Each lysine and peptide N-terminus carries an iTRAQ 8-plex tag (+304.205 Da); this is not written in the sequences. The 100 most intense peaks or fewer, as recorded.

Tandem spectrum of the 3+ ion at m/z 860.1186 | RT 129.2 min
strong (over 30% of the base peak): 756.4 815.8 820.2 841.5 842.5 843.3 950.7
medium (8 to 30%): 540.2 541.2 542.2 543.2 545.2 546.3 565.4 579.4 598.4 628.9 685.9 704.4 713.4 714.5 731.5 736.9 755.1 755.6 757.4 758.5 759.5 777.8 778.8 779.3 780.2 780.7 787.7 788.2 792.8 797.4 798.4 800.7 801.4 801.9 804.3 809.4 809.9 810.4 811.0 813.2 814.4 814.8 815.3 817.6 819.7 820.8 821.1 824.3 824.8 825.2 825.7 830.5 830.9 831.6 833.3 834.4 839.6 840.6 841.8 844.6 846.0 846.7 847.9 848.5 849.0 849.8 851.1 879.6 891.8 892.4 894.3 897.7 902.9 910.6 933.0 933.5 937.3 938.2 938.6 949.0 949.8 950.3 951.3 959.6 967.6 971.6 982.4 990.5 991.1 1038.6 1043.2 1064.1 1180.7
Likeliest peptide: VHYPVAWVN(deam)TM(ox)VFDFK
Estimated confidence: tentative, 55%
Other candidates: VHYPVAWVNTM(ox)VFDFK selected as M+1 (tentative, 40%)
The extra dalton could be deamidation or an isotope peak.
Protein: Phosphatidylinositol 4,5-bisphosphate 3-kinase catalytic subunit beta isoform (Pik3cb, Q8BTI9); Residues: 428-443; Observed mass: 2577.334 Da
Identified fragments for the leading candidate: 598.4 is y(2), 628.9 is b(8)++, 704.4 is b(3), 713.4 is y(3), 736.9 is b(10)++, 842.5 is y(4)-H2O, 843.3 is y(4)-H2O isotope, 933.5 is b(13)++, 938.2 is y(13)++, 959.6 is y(5), 971.6 is b(6), 991.1 is b(14)++

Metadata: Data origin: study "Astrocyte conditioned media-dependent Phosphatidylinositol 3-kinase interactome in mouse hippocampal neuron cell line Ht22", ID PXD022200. The origin of the sample is Mus musculus. The study asks which proteins bind neuronal PI3K in response to astrocyte-secreted signals. Enzyme used for proteolysis: trypsin. Fragmentation was carried out by CID, with Orbitrap Fusion as the instrument. Fragment masses are of low resolution, good to about 0.5 m/z.